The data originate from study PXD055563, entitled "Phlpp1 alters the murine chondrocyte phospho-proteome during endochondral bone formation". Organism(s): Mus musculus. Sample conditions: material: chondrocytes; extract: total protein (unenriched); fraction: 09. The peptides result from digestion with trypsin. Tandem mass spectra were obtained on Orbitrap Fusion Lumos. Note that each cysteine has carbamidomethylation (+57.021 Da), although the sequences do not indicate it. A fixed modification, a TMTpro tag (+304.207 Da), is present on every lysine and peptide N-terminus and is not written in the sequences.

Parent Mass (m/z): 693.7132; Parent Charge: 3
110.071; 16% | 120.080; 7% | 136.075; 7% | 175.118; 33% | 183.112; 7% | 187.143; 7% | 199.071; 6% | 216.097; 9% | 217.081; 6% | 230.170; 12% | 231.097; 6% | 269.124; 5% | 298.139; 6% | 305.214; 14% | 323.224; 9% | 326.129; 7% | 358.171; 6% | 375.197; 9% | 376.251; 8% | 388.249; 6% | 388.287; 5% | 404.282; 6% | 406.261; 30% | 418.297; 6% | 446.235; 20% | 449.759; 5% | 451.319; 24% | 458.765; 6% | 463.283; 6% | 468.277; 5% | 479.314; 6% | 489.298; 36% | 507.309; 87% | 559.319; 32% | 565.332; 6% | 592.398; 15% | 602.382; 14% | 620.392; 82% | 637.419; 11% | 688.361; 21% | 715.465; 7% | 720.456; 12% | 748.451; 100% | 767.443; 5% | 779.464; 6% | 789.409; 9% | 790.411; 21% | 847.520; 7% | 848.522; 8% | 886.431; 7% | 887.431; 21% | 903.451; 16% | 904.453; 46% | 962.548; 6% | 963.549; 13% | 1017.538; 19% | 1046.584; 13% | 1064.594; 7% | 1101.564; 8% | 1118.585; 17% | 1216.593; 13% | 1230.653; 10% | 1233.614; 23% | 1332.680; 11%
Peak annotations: 175.12 y1, 199.07 internal DT-H2O, 216.10 internal NT, 217.08 internal DT, 231.10 internal TE, 305.21 cleaved tag, 358.17 y3-NH3, 375.20 y3, 406.26 b1, 446.24 y4, 479.31 a2, 489.30 b2-H2O, 507.31 b2, 559.32 y5, 592.40 a3, 602.38 b3-H2O, 620.39 b3, 688.36 y6, 720.46 a4, 748.45 b4, 789.41 y7, 847.52 b5, 886.43 y8-NH3, 903.45 y8, 962.55 b6
Proposed peptide: TTLQVDTLNTELAAER [0.99]
Formula: C82[13C]7H152N22[15N]2O32 | Precursor error: -0.1 ppm | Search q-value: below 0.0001 | From protein: Myosin-10 (Myh10, Q61879) | Protein's organism: Mus musculus | Observed mass: 2078.118 Da